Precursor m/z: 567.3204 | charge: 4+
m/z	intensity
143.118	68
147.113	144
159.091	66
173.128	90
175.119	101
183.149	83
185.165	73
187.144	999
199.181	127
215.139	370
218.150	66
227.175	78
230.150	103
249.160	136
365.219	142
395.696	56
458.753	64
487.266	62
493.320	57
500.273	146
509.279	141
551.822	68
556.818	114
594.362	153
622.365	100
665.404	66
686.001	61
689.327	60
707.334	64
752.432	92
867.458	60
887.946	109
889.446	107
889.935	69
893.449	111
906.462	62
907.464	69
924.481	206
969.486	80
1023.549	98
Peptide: KVLEHTAHTLLVGDSATKFAK (secure)
PTMs: none
Matched intensity: 35%
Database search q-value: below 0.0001
Source protein: N(4)-(Beta-N-acetylglucosaminyl)-L-asparaginase (AGA, A0A5F5PLI4)
Position in protein: 117-137
Taxon: Equus caballus
Fragment matches: y1 at 147.113, y2 at 218.150, y3 at 365.219, y5 at 594.362, y6 at 665.404, y7 at 752.432, y8 at 867.458, y9 at 924.481, y10 at 1023.549, b8 2+ at 458.753, b9 2+ at 509.279, b11 2+ at 622.365, y9-H2O at 906.462, b9-H2O 2+ at 500.273, b10-H2O 2+ at 556.818, y9-H2O iso1 at 907.464

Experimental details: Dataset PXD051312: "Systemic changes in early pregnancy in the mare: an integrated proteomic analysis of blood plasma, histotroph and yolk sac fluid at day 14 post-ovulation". The origin of the sample is Equus caballus. The digesting enzyme was trypsin. Fragmentation technique: HCD.